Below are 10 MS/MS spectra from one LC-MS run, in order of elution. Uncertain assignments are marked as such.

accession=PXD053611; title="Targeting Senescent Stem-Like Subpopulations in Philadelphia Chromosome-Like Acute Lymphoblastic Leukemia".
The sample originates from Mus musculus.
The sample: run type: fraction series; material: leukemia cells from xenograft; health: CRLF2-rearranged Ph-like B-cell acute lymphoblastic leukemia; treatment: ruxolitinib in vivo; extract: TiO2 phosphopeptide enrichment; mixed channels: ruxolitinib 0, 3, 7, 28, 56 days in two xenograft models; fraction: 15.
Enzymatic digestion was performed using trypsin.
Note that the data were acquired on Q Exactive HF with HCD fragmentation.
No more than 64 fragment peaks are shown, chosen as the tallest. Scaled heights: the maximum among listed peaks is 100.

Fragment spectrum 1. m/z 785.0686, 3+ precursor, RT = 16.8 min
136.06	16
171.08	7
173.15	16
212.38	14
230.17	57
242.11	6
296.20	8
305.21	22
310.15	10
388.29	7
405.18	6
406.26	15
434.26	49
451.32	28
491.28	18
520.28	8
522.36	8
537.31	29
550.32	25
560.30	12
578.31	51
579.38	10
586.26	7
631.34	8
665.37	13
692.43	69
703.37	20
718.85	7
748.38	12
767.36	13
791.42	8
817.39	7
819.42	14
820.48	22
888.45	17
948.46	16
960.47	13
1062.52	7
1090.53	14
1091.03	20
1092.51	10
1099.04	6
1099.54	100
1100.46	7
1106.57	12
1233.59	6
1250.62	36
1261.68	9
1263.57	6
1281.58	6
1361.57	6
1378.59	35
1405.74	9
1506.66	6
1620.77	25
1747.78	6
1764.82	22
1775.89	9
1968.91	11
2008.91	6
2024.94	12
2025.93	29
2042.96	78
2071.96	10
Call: (+304.21)-EGSP(+15.99)GAEGSP(+15.99)GRDGAP(+15.99)GAK(+304.21) 75%
Measured neutral mass: 2352.184 Da
Ion assignments:
136.06	16	?
171.08	7	int. P(+15.99)G
173.15	16	?
212.38	14	?
230.17	57	?
242.11	6	int. P(+15.99)GA
296.20	8	?
305.21	22	tag ion
310.15	10	?
388.29	7	?
405.18	6	?
406.26	15	a1
434.26	49	b1
451.32	28	y1
491.28	18	b2
520.28	8	?
522.36	8	y2
537.31	29	?
550.32	25	a3
560.30	12	b3-H2O
578.31	51	b3
579.38	10	y3
586.26	7	?
631.34	8	y10^2+
665.37	13	?
692.43	69	y4
703.37	20	y12^2+
718.85	7	?
748.38	12	b5
767.36	13	b13^2+
791.42	8	a6
817.39	7	?
819.42	14	b6
820.48	22	y6
888.45	17	y16^2+
948.46	16	b7
960.47	13	y18^2+
1062.52	7	?
1090.53	14	?
1091.03	20	?
1092.51	10	b9
1099.04	6	?
1099.54	100	?
1100.46	7	?
1106.57	12	?
1233.59	6	?
1250.62	36	?
1261.68	9	y10
1263.57	6	?
1281.58	6	?
1361.57	6	?
1378.59	35	?
1405.74	9	y12
1506.66	6	?
1620.77	25	?
1747.78	6	?
1764.82	22	?
1775.89	9	y16
1968.91	11	?
2008.91	6	?
2024.94	12	?
2025.93	29	?
2042.96	78	?
2071.96	10	?

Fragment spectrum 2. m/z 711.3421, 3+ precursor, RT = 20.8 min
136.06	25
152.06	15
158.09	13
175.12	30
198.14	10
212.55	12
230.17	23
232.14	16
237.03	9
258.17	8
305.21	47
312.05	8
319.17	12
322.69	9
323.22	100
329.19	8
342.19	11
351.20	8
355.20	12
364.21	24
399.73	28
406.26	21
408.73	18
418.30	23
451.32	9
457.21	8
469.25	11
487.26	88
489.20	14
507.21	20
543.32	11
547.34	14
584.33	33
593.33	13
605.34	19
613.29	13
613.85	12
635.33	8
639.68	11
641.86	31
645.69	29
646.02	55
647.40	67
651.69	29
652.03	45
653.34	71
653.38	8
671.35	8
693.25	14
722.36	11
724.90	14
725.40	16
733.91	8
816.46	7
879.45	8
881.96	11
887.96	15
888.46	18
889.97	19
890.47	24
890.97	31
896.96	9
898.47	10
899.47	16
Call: (+304.21)-GQNAS(+79.97)GGNTGSARNRSGR picked at isotope +1 30%; (+304.21)-GQNASGGNTGS(+79.97)ARNRSGR picked at isotope +1 5%
Positional isomers that this scan does not fully resolve.
Measured neutral mass: 2131.004 Da (M+1 peak)
Ion assignments (first sequence):
136.06	25	?
152.06	15	?
158.09	13	y1-NH3
175.12	30	y1
198.14	10	?
212.55	12	?
230.17	23	?
232.14	16	y2
237.03	9	?
258.17	8	?
305.21	47	tag ion
312.05	8	?
319.17	12	y3
322.69	9	?
323.22	100	?
329.19	8	?
342.19	11	?
351.20	8	?
355.20	12	?
364.21	24	y6-H2O^2+
399.73	28	y7-H2O^2+
406.26	21	?
408.73	18	y7^2+
418.30	23	?
451.32	9	?
457.21	8	?
469.25	11	?
487.26	88	?
489.20	14	?
507.21	20	?
543.32	11	?
547.34	14	?
584.33	33	?
593.33	13	?
605.34	19	?
613.29	13	?
613.85	12	?
635.33	8	?
639.68	11	?
641.86	31	?
645.69	29	?
646.02	55	?
647.40	67	?
651.69	29	?
652.03	45	?
653.34	71	?
653.38	8	?
671.35	8	?
693.25	14	?
722.36	11	?
724.90	14	?
725.40	16	?
733.91	8	?
816.46	7	y7
879.45	8	?
881.96	11	?
887.96	15	?
888.46	18	?
889.97	19	?
890.47	24	?
890.97	31	?
896.96	9	?
898.47	10	?
899.47	16	?

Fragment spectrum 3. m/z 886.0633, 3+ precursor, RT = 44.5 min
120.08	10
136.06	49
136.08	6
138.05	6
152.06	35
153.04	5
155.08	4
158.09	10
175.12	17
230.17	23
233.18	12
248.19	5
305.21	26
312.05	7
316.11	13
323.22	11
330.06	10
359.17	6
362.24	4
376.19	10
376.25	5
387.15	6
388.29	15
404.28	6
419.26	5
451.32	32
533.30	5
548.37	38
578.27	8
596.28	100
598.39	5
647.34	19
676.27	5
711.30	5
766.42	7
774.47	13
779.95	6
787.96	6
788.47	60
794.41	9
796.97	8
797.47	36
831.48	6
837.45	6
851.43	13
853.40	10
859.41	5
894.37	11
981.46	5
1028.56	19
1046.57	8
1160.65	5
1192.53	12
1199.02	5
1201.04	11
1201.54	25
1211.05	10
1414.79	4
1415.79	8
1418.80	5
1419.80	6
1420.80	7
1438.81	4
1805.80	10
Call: (+304.21)-GGGGNFGPGPGSNFRGGS(+79.97)DGYGSGR picked at isotope +1 80%; (+304.21)-GGGGNFGPGPGS(+79.97)NFRGGSDGYGSGR picked at isotope +1 10%
Positional isomers that this scan does not fully resolve.
Measured neutral mass: 2655.168 Da (M+1 peak)
Ion assignments (first sequence):
120.08	10	imm F
136.06	49	?
136.08	6	imm Y
138.05	6	?
152.06	35	?
153.04	5	?
155.08	4	?
158.09	10	y1-NH3
175.12	17	y1
230.17	23	?
233.18	12	?
248.19	5	?
305.21	26	tag ion
312.05	7	?
316.11	13	?
323.22	11	?
330.06	10	?
359.17	6	y4-NH3
362.24	4	b1
376.19	10	y4
376.25	5	?
387.15	6	?
388.29	15	?
404.28	6	?
419.26	5	b2
451.32	32	?
533.30	5	b4
548.37	38	?
578.27	8	y6-H2O
596.28	100	y6
598.39	5	?
647.34	19	b5
676.27	5	?
711.30	5	y7
766.42	7	a6
774.47	13	?
779.95	6	?
787.96	6	?
788.47	60	?
794.41	9	b6
796.97	8	?
797.47	36	?
831.48	6	?
837.45	6	?
851.43	13	b7
853.40	10	?
859.41	5	?
894.37	11	y10-H3PO4
981.46	5	b19-H3PO4^2+
1028.56	19	?
1046.57	8	?
1160.65	5	?
1192.53	12	?
1199.02	5	?
1201.04	11	?
1201.54	25	?
1211.05	10	?
1414.79	4	?
1415.79	8	?
1418.80	5	?
1419.80	6	?
1420.80	7	?
1438.81	4	?
1805.80	10	?

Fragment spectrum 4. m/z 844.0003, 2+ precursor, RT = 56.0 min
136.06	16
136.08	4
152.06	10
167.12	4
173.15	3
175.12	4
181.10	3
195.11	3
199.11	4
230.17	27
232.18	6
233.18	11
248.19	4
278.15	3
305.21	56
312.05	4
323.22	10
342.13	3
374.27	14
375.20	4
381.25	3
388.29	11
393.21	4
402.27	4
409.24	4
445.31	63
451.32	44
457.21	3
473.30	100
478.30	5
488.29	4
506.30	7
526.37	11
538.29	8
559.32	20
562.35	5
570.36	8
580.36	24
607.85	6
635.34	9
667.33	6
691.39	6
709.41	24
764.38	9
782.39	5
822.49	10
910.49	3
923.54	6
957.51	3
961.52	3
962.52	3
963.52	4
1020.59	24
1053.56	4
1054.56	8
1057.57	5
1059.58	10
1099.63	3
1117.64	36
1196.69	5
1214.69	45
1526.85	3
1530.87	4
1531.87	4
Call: (+304.21)-PAPPPTIEEK(+304.21) 99%
Explained intensity: 72% | Measured neutral mass: 1685.986 Da
Ion assignments:
136.06	16	?
136.08	4	?
152.06	10	?
167.12	4	int. PP-CO
173.15	3	?
175.12	4	?
181.10	3	int. PT-H2O
195.11	3	int. PP
199.11	4	int. PT
230.17	27	?
232.18	6	?
233.18	11	?
248.19	4	?
278.15	3	?
305.21	56	tag ion
312.05	4	?
323.22	10	?
342.13	3	?
374.27	14	a1
375.20	4	?
381.25	3	?
388.29	11	?
393.21	4	int. PPPT
402.27	4	b1
409.24	4	int. PPTI
445.31	63	a2
451.32	44	y1
457.21	3	?
473.30	100	b2
478.30	5	?
488.29	4	?
506.30	7	int. PPPTI
526.37	11	?
538.29	8	int. PPTIE
559.32	20	y7^2+
562.35	5	y2-H2O
570.36	8	b3
580.36	24	y2
607.85	6	y8^2+
635.34	9	int. PPPTIE
667.33	6	int. PPTIEE
691.39	6	y3-H2O
709.41	24	y3
764.38	9	?
782.39	5	?
822.49	10	y4
910.49	3	?
923.54	6	y5
957.51	3	?
961.52	3	?
962.52	3	?
963.52	4	?
1020.59	24	y6
1053.56	4	?
1054.56	8	?
1057.57	5	?
1059.58	10	?
1099.63	3	y7-H2O
1117.64	36	y7
1196.69	5	y8-H2O
1214.69	45	y8
1526.85	3	?
1530.87	4	?
1531.87	4	?

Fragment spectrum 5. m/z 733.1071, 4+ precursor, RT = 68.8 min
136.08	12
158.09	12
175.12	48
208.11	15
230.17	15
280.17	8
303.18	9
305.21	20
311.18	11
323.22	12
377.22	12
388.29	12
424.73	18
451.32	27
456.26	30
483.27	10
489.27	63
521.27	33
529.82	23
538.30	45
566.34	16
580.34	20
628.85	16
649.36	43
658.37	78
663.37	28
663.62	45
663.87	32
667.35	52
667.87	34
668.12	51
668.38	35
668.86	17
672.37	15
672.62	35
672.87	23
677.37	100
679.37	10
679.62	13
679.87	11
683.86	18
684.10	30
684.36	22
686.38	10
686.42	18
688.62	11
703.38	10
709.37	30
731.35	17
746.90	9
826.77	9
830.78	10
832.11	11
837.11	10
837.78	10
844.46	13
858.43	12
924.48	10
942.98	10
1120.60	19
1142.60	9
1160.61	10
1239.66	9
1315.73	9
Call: (+304.21)-LRELAGNTSS(+79.97)PPLS(+79.97)PGRPSPM(+15.99)QR picked at isotope +1 60%; (+304.21)-LRELAGNTSS(+79.97)PPLS(+79.97)PGRPSP(+15.99)MQR picked at isotope +1 10%; (+304.21)-LRELAGNTSS(+79.97)PPLS(+79.97)PGRP(+15.99)SPMQR picked at isotope +1 10%; (+304.21)-LRELAGNTS(+79.97)SPPLS(+79.97)PGRPSPM(+15.99)QR picked at isotope +1 5%
Positional isomers that this scan does not fully resolve.
Measured neutral mass: 2928.399 Da (M+1 peak)
Ion assignments (first sequence):
136.08	12	?
158.09	12	y1-NH3
175.12	48	y1
208.11	15	?
230.17	15	?
280.17	8	?
303.18	9	y2
305.21	20	tag ion
311.18	11	int. PGR
323.22	12	?
377.22	12	?
388.29	12	?
424.73	18	?
451.32	27	?
456.26	30	?
483.27	10	y4-CH4SO
489.27	63	y9-CH4SO^2+
521.27	33	y9^2+
529.82	23	b7^2+
538.30	45	?
566.34	16	?
580.34	20	b8^2+
628.85	16	?
649.36	43	?
658.37	78	b10-H3PO4^2+
663.37	28	?
663.62	45	?
663.87	32	?
667.35	52	y6-CH4SO
667.87	34	?
668.12	51	?
668.38	35	?
668.86	17	?
672.37	15	?
672.62	35	?
672.87	23	?
677.37	100	?
679.37	10	?
679.62	13	?
679.87	11	?
683.86	18	?
684.10	30	?
684.36	22	?
686.38	10	?
686.42	18	b3-NH3
688.62	11	?
703.38	10	?
709.37	30	y13-H3PO4^2+
731.35	17	y6
746.90	9	?
826.77	9	?
830.78	10	?
832.11	11	?
837.11	10	?
837.78	10	?
844.46	13	?
858.43	12	?
924.48	10	?
942.98	10	?
1120.60	19	?
1142.60	9	b19-H3PO4^2+
1160.61	10	?
1239.66	9	?
1315.73	9	b10-H3PO4

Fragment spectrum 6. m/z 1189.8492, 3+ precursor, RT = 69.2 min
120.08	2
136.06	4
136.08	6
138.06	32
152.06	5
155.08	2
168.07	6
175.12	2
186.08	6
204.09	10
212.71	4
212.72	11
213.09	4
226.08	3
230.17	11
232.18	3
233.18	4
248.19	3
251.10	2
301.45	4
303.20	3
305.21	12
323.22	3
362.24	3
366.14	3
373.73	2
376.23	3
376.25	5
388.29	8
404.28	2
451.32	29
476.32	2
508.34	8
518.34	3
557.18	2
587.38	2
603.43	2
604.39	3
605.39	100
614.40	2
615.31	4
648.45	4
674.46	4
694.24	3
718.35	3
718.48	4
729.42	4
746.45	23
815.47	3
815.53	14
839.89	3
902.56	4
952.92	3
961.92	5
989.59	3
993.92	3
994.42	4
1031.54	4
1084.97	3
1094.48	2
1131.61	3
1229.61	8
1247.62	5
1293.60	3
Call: (+304.21)-GRLDS(+79.97)SEM(+15.99)DHS(+79.97)ENEDYTMSSPLPGK(+304.21) picked at isotope +1 20%; (+304.21)-GRLDSS(+79.97)EM(+15.99)DHS(+79.97)ENEDYTMSSPLPGK(+304.21) picked at isotope +1 15%; (+304.21)-GRLDS(+79.97)SEM(+15.99)DHSENEDY(+79.97)TMSSPLPGK(+304.21) picked at isotope +1 10%; (+304.21)-GRLDS(+79.97)SEM(+15.99)DHSENEDYT(+79.97)MSSPLPGK(+304.21) picked at isotope +1 10%
Positional isomers that this scan does not fully resolve.
Measured neutral mass: 3566.526 Da (M+1 peak)
Ion assignments (first sequence):
120.08	2	?
136.06	4	?
136.08	6	imm Y
138.06	32	?
152.06	5	?
155.08	2	int. PG
168.07	6	?
175.12	2	?
186.08	6	?
204.09	10	?
212.71	4	?
212.72	11	?
213.09	4	?
226.08	3	?
230.17	11	?
232.18	3	?
233.18	4	?
248.19	3	?
251.10	2	?
301.45	4	?
303.20	3	y3^2+
305.21	12	tag ion
323.22	3	?
362.24	3	b1
366.14	3	?
373.73	2	b4^2+
376.23	3	?
376.25	5	?
388.29	8	?
404.28	2	?
451.32	29	y1
476.32	2	?
508.34	8	y2
518.34	3	b2
557.18	2	?
587.38	2	y3-H2O
603.43	2	a3
604.39	3	?
605.39	100	y3
614.40	2	b3-NH3
615.31	4	?
648.45	4	?
674.46	4	?
694.24	3	?
718.35	3	?
718.48	4	y4
729.42	4	b4-NH3
746.45	23	b4
815.47	3	b5-H3PO4
815.53	14	y5
839.89	3	?
902.56	4	y6
952.92	3	?
961.92	5	?
989.59	3	y7
993.92	3	?
994.42	4	?
1031.54	4	b7-H3PO4
1084.97	3	?
1094.48	2	?
1131.61	3	?
1229.61	8	?
1247.62	5	?
1293.60	3	b9-H3PO4

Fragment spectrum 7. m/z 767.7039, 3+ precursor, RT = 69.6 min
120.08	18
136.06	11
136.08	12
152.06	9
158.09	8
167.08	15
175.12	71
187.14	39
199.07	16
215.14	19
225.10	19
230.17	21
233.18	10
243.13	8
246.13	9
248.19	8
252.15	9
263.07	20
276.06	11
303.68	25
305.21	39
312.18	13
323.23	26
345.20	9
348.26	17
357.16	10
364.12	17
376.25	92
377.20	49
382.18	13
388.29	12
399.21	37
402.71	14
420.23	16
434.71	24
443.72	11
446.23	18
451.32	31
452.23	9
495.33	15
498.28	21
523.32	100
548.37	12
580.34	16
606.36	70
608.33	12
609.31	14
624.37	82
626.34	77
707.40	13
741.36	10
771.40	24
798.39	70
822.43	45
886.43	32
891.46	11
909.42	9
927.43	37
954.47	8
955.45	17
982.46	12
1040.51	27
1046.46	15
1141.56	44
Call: (+304.21)-AFTM(+15.99)DC(+57.02)ITLEGDQVSHR picked at isotope +1 99%
Explained intensity: 73% | Measured neutral mass: 2300.090 Da (M+1 peak)
Ion assignments:
120.08	18	imm F
136.06	11	?
136.08	12	?
152.06	9	?
158.09	8	y1-NH3
167.08	15	?
175.12	71	y1
187.14	39	int. IT-CO
199.07	16	?
215.14	19	int. IT
225.10	19	int. SH
230.17	21	?
233.18	10	?
243.13	8	int. LE
246.13	9	?
248.19	8	?
252.15	9	?
263.07	20	int. M(+15.99)D
276.06	11	int. DC(+57.02)
303.68	25	?
305.21	39	tag ion
312.18	13	y2
323.23	26	?
345.20	9	?
348.26	17	a1
357.16	10	?
364.12	17	int. TM(+15.99)D
376.25	92	b1
377.20	49	?
382.18	13	y3-NH3
388.29	12	?
399.21	37	y3
402.71	14	?
420.23	16	?
434.71	24	?
443.72	11	?
446.23	18	?
451.32	31	?
452.23	9	?
495.33	15	a2
498.28	21	y4
523.32	100	b2
548.37	12	?
580.34	16	?
606.36	70	b3-H2O
608.33	12	y5-H2O
609.31	14	y5-NH3
624.37	82	b3
626.34	77	y5
707.40	13	b4-CH4SO
741.36	10	y6
771.40	24	b4
798.39	70	y7
822.43	45	b5-CH4SO
886.43	32	b5
891.46	11	?
909.42	9	y8-H2O
927.43	37	y8
954.47	8	?
955.45	17	?
982.46	12	b6-CH4SO
1040.51	27	y9
1046.46	15	b6
1141.56	44	y10

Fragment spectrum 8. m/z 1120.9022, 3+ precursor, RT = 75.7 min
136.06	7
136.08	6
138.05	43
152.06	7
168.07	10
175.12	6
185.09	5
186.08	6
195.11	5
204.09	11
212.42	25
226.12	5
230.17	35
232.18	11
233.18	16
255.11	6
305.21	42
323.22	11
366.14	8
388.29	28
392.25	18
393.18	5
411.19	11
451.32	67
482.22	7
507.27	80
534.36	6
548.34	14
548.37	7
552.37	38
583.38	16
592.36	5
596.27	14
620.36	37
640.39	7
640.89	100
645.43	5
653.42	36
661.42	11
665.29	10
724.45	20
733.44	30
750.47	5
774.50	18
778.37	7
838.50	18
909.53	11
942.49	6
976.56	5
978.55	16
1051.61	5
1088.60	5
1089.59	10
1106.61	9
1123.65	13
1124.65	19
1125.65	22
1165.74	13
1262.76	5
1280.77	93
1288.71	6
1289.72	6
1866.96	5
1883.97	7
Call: (+304.21)-SDILK(+304.21)DPPSEANS(+79.97)IQS(+79.97)ANATTK(+304.21) picked at isotope +1 40%; (+304.21)-SDILK(+304.21)DPPS(+79.97)EANSIQS(+79.97)ANATTK(+304.21) picked at isotope +1 40%; (+304.21)-SDILK(+304.21)DPPSEAN(+0.98)S(+79.97)IQS(+79.97)ANATTK(+304.21) 20%
Measured neutral mass: 3359.685 Da (M+1 peak)
Ion assignments (first sequence):
136.06	7	?
136.08	6	?
138.05	43	?
152.06	7	?
168.07	10	?
175.12	6	?
185.09	5	int. PS
186.08	6	?
195.11	5	int. PP
204.09	11	?
212.42	25	?
226.12	5	?
230.17	35	?
232.18	11	?
233.18	16	?
255.11	6	?
305.21	42	tag ion
323.22	11	?
366.14	8	?
388.29	28	?
392.25	18	b1
393.18	5	?
411.19	11	int. PPSE
451.32	67	y1
482.22	7	int. PPSEA
507.27	80	b2
534.36	6	y2-H2O
548.34	14	int. K(+304.21)D
548.37	7	?
552.37	38	y2
583.38	16	b5^2+
592.36	5	a3
596.27	14	int. PPSEAN
620.36	37	b3
640.39	7	?
640.89	100	b6^2+
645.43	5	?
653.42	36	y3
661.42	11	int. LK(+304.21)D
665.29	10	?
724.45	20	y4
733.44	30	b4
750.47	5	?
774.50	18	int. DILK(+304.21)
778.37	7	?
838.50	18	y5
909.53	11	y6
942.49	6	?
976.56	5	?
978.55	16	y7-H3PO4
1051.61	5	?
1088.60	5	?
1089.59	10	?
1106.61	9	y8-H3PO4
1123.65	13	?
1124.65	19	?
1125.65	22	?
1165.74	13	b5
1262.76	5	b6-H2O
1280.77	93	b6
1288.71	6	?
1289.72	6	?
1866.96	5	?
1883.97	7	?

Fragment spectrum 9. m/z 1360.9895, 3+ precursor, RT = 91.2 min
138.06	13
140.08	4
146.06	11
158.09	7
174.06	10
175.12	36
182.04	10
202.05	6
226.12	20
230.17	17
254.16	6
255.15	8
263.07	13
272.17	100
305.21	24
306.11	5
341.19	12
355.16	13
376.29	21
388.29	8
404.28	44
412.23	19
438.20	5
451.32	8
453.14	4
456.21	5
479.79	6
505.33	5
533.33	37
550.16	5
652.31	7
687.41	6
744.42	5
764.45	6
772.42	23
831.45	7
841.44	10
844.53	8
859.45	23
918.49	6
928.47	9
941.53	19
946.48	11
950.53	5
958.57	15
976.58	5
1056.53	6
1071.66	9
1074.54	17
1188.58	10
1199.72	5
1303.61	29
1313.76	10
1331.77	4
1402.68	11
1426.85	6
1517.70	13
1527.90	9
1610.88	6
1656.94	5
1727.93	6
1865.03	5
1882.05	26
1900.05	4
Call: (+304.21)-VEM(+15.99)GTSSQNDVDMSWIPQETLNQINK(+304.21)AS(+79.97)PR picked at isotope +1 90%
Explained intensity: 59% | Measured neutral mass: 4079.947 Da (M+1 peak)
Ion assignments:
138.06	13	?
140.08	4	?
146.06	11	?
158.09	7	y1-NH3
174.06	10	?
175.12	36	y1
182.04	10	?
202.05	6	?
226.12	20	int. PQ
230.17	17	?
254.16	6	y2-H2O
255.15	8	y2-NH3
263.07	13	?
272.17	100	y2
305.21	24	tag ion
306.11	5	int. M(+15.99)GT
341.19	12	y3-H3PO4
355.16	13	int. PQE
376.29	21	a1
388.29	8	?
404.28	44	b1
412.23	19	y4-H3PO4
438.20	5	?
451.32	8	?
453.14	4	?
456.21	5	int. PQET
479.79	6	y6-H3PO4^2+
505.33	5	a2
533.33	37	b2
550.16	5	?
652.31	7	?
687.41	6	?
744.42	5	?
764.45	6	y11-H3PO4^2+
772.42	23	?
831.45	7	?
841.44	10	?
844.53	8	y5-H3PO4
859.45	23	?
918.49	6	?
928.47	9	?
941.53	19	y14-H3PO4^2+
946.48	11	?
950.53	5	?
958.57	15	y6-H3PO4
976.58	5	?
1056.53	6	?
1071.66	9	y7-H3PO4
1074.54	17	?
1188.58	10	?
1199.72	5	y8-H3PO4
1303.61	29	?
1313.76	10	y9-H3PO4
1331.77	4	?
1402.68	11	?
1426.85	6	y10-H3PO4
1517.70	13	?
1527.90	9	y11-H3PO4
1610.88	6	?
1656.94	5	y12-H3PO4
1727.93	6	?
1865.03	5	?
1882.05	26	y14-H3PO4
1900.05	4	?

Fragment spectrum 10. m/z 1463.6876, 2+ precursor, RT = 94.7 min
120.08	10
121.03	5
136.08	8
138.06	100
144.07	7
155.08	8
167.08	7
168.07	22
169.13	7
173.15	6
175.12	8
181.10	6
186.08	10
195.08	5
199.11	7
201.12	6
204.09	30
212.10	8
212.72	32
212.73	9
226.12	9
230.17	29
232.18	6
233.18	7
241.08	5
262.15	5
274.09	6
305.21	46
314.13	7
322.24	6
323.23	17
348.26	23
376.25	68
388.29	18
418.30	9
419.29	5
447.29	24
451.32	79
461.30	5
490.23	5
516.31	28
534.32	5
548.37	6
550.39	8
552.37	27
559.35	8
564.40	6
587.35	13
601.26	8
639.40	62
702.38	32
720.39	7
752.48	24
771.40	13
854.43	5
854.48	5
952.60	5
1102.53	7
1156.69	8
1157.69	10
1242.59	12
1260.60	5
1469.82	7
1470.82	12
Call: (+304.21)-AASADS(+79.97)TTEGT(+79.97)PTDGFTVLSTK(+304.21) picked at isotope +1 35%; (+304.21)-AAS(+79.97)ADSTTEGT(+79.97)PTDGFTVLSTK(+304.21) picked at isotope +1 15%; (+304.21)-AASADST(+79.97)TEGT(+79.97)PTDGFTVLSTK(+304.21) picked at isotope +1 10%; (+304.21)-AASADS(+79.97)T(+79.97)TEGTPTDGFTVLSTK(+304.21) picked at isotope +1 10%
Positional isomers that this scan does not fully resolve.
Measured neutral mass: 2925.361 Da (M+1 peak)
Ion assignments (first sequence):
120.08	10	imm F
121.03	5	?
136.08	8	?
138.06	100	?
144.07	7	?
155.08	8	?
167.08	7	?
168.07	22	?
169.13	7	?
173.15	6	?
175.12	8	?
181.10	6	int. PT-H2O
186.08	10	?
195.08	5	?
199.11	7	int. PT
201.12	6	int. TV
204.09	30	?
212.10	8	?
212.72	32	?
212.73	9	?
226.12	9	?
230.17	29	?
232.18	6	?
233.18	7	?
241.08	5	?
262.15	5	?
274.09	6	?
305.21	46	tag ion
314.13	7	int. PTD
322.24	6	?
323.23	17	?
348.26	23	a1
376.25	68	b1
388.29	18	?
418.30	9	?
419.29	5	a2
447.29	24	b2
451.32	79	y1
461.30	5	?
490.23	5	?
516.31	28	b3-H2O
534.32	5	b3
548.37	6	?
550.39	8	?
552.37	27	y2
559.35	8	?
564.40	6	?
587.35	13	b4-H2O
601.26	8	?
639.40	62	y3
702.38	32	b5-H2O
720.39	7	b5
752.48	24	y4
771.40	13	?
854.43	5	y13^2+
854.48	5	?
952.60	5	y6
1102.53	7	?
1156.69	8	y8
1157.69	10	y8 iso1
1242.59	12	?
1260.60	5	?
1469.82	7	y11
1470.82	12	y11 iso1